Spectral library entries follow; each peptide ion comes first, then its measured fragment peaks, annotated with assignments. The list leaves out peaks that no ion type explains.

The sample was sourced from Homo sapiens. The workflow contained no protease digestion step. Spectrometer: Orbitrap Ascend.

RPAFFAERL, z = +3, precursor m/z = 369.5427
(120.081 1.000) "immonium F";
(173.093 0.019) "int AE-CO";
(201.088 0.017) "int AE";
(254.162 0.068) "b2";
(271.177 0.064) "y2-NH3";
(286.152 0.019) "int ER";
(288.203 0.091) "y2";
(297.204 0.054) "a3";
(307.188 0.060) "b3-H2O";
(325.199 0.374) "b3";
(357.189 0.028) "int AER";
(399.235 0.013) "y3-H2O";
(417.246 0.184) "y3";
(444.272 0.415) "a4";
(472.267 0.535) "b4";
(488.283 0.645) "y4";
(504.259 0.012) "int FAER";
(591.341 0.092) "a5";
(619.335 0.085) "b5";
(635.352 0.260) "y5"
Certainty: 0.99

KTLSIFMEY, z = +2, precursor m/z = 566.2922
(120.081 1.000) "immonium F";
(136.076 0.809) "immonium Y";
(182.081 0.837) "y1";
(293.113 0.588) "y2-H2O";
(311.125 0.075) "y2";
(343.234 0.071) "b3";
(348.191 0.081) "int SIF";
(408.159 0.112) "int FME";
(442.165 0.088) "y3";
(525.338 0.104) "b5-H2O";
(543.350 0.167) "b5";
(662.427 0.141) "a6";
(672.410 0.125) "b6-H2O";
(690.419 0.585) "b6";
(803.447 0.185) "b7-H2O";
(821.459 0.798) "b7";
(932.493 0.151) "b8-H2O";
(950.502 0.733) "b8"
Certainty: 0.99

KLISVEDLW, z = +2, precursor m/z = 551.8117
(159.092 0.445) "immonium W";
(187.087 0.037) "y1-H2O";
(205.097 0.514) "y1";
(242.186 0.036) "b2";
(318.181 0.170) "y2";
(337.260 0.030) "b3-H2O";
(340.151 0.042) "int EDL-H2O";
(344.145 0.034) "int VED";
(355.271 0.135) "b3";
(358.162 0.043) "int EDL";
(431.176 0.064) "int SVED";
(442.304 0.030) "b4";
(523.361 0.035) "b5-H2O";
(541.370 0.150) "b5";
(670.413 0.132) "b6";
(785.441 0.893) "b7";
(870.535 0.182) "a8";
(880.518 0.164) "b8-H2O";
(898.526 1.000) "b8"
Certainty: 0.99